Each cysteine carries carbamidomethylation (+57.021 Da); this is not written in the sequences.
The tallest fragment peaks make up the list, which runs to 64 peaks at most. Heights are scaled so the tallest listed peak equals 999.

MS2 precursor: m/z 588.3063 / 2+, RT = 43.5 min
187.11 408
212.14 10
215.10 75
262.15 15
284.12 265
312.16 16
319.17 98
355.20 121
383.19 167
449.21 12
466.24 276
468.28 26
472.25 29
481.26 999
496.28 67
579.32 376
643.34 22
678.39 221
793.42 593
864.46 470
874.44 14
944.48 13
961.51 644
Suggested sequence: DVPADVLFGSR (confidence 99%)
Bonds covered: 8 of 10
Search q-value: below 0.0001
Protein's organism: Chaetomium thermophilum
Residues the ladder does not order: D1-V2, S10-R11
Peak assignments: 262.15 y2, 319.17 y3, 466.24 y4, 579.32 y5, 678.39 y6, 793.42 y7, 864.46 y8, 961.51 y9, 481.26 y9^2+, 215.10 b2, 312.16 b3, 383.19 b4, 449.21 y4-NH3, 944.48 y9-NH3, 472.25 y9-H2O^2+, 187.11 a2, 355.20 a4, 284.12 internal-PAD, 496.28 internal-PADVL, 643.34 internal-PADVLF

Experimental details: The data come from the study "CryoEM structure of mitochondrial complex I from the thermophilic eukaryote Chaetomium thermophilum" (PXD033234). In terms of species, the sample is from Thermochaetoides thermophila. Conditions of this sample: material: purified mitochondrial complex I. Proteins were subjected to digestion with trypsin. Acquisition details: instrument Orbitrap Fusion Lumos, fragmentation HCD.